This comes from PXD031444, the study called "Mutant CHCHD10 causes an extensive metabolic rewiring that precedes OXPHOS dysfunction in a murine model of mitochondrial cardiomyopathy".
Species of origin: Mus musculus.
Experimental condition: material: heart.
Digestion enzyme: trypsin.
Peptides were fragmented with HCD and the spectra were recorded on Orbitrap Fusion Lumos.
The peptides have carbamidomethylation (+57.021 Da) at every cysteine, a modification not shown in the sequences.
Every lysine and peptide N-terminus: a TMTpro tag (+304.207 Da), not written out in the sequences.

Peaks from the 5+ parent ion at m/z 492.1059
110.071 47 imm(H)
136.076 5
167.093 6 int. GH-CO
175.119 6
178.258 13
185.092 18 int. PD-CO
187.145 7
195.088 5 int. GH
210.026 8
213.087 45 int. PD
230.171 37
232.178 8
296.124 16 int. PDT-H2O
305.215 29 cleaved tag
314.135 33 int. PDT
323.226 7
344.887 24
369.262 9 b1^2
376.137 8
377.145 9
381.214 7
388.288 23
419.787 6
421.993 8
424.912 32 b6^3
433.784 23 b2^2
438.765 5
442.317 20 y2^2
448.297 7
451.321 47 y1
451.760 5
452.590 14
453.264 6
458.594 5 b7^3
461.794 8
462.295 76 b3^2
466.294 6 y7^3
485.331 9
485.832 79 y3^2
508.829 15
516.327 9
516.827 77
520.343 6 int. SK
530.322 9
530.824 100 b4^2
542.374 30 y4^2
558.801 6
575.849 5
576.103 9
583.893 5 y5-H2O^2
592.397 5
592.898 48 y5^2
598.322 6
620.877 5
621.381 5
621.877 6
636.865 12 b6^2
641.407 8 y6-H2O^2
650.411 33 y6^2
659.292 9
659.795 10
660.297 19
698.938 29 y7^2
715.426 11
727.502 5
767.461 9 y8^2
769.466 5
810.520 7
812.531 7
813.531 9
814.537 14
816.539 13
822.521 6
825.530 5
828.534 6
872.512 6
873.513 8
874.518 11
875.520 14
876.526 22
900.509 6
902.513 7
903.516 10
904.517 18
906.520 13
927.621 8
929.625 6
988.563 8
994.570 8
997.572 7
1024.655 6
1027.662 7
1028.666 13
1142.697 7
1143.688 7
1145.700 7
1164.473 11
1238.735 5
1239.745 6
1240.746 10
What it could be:
1) KEGHPDTLSKK (0.99)
Modifications: only the fixed ones; Molecular formula: C85[13C]28H190N20[15N]8O30; Calculated monoisotopic mass: 2455.4905 Da; Matched intensity: 51%; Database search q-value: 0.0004; From protein: Protein S100-A9 (S100a9, P31725); Residues: 26-36; Protein's organism: Mus musculus; Observed mass: 2455.493 Da; Residues whose order the peaks leave open: none